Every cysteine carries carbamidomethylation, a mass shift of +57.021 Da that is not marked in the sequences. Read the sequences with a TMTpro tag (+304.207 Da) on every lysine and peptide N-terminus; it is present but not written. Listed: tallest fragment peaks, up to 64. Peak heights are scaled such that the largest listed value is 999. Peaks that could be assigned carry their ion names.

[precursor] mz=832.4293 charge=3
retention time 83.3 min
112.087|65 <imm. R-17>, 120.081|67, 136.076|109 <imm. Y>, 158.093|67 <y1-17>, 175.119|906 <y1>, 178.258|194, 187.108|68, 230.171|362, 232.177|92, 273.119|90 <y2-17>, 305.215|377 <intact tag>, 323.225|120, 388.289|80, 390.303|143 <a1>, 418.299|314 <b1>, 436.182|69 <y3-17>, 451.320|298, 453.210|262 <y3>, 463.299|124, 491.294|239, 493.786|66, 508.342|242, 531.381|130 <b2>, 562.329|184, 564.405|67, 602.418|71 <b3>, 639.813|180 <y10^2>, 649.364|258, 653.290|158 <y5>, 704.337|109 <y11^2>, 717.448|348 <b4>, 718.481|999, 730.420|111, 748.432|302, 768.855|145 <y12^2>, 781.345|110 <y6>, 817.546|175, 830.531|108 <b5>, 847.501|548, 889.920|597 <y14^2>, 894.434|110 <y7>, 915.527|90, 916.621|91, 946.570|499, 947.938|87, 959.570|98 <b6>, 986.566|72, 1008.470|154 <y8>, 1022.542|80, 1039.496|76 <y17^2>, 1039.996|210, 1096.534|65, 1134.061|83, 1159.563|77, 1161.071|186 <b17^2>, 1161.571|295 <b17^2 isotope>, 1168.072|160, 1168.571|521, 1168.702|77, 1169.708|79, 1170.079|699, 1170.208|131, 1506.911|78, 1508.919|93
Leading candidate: ILADLEEENRNLQAEYDR
P(correct): 99%
Modified residues: only the fixed ones
Molecular formula: C100[13C]7H172N28[15N]2O38
Calculated mass: 2494.2624 Da
Cleavages seen: 14 of 17
Source protein: Dystrophin (Dmd, P11531)
Protein positions: 3502-3519
Organism: Mus musculus
Stretches of unproven order: N9-R10, A14-E15, Y16-D17
Likely interfering peptide: WASVVVPLGK/2 at m/z 832.52, with 451.320 -> y1, 508.342 -> y2, 562.329 -> b2, 649.364 -> b3, 718.481 -> y4, 748.432 -> b4, 817.546 -> y5, 847.501 -> b5, 916.621 -> y6, 946.570 -> b6

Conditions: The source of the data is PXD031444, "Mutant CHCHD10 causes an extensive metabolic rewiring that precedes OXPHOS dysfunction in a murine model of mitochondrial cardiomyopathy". The biological source of the sample is Mus musculus. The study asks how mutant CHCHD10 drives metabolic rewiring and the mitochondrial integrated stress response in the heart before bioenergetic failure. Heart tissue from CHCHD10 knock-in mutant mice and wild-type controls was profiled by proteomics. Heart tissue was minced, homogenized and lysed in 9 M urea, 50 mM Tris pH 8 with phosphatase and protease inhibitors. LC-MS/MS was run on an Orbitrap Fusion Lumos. The sample: material: heart. Proteins were cut into peptides with trypsin. Instrument used: Orbitrap Fusion Lumos. Fragmentation used: HCD.